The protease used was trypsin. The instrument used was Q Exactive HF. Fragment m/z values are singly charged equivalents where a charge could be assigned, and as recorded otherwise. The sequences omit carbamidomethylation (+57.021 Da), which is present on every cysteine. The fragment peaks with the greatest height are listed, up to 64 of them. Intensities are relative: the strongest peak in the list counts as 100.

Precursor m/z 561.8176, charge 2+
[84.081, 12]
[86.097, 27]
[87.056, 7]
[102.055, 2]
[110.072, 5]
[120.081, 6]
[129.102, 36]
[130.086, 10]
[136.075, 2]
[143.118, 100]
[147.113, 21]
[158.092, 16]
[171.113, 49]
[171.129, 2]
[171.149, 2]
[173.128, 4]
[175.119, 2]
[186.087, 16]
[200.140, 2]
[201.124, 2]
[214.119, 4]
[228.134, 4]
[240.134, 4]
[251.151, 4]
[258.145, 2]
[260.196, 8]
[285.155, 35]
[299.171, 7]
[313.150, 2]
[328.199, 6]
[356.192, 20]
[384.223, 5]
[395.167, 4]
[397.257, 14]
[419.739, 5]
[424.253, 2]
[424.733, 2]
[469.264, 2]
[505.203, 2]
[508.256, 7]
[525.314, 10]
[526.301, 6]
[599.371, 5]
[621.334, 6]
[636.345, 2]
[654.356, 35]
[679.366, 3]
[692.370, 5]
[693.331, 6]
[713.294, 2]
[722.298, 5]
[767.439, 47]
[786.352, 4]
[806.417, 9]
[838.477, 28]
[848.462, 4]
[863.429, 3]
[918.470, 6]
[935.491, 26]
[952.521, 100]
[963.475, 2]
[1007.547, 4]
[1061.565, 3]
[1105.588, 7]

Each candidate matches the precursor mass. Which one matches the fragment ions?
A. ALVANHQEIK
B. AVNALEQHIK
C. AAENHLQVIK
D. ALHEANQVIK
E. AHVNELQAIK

B, AVNALEQHIK.

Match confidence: 99%
Peak annotations: y1 = 147.113 | y2 = 260.196 | y3 = 397.257 | y4 = 525.314 | y5 = 654.356 | y6 = 767.439 | y6(2+) = 384.223 | y7 = 838.477 | y7(2+) = 419.739 | y8 = 952.521 | y9(2+) = 526.301 | b2 = 171.113 | b3 = 285.155 | b4 = 356.192 | b8 = 863.429 | y1-H2O = 129.102 | y1-NH3 = 130.086 | y5-H2O = 636.345 | y8-NH3 = 935.491 | a2 = 143.118 | a4 = 328.199 | internal NA-CO = 158.092 | internal NA = 186.087 | internal VN = 214.119 | internal HI = 251.151 | internal NAL = 299.171 | internal EQH = 395.167 | imm. K-NH3 = 84.081 | imm. L/I = 86.097 | imm. N = 87.056 | imm. E = 102.055 | imm. H = 110.072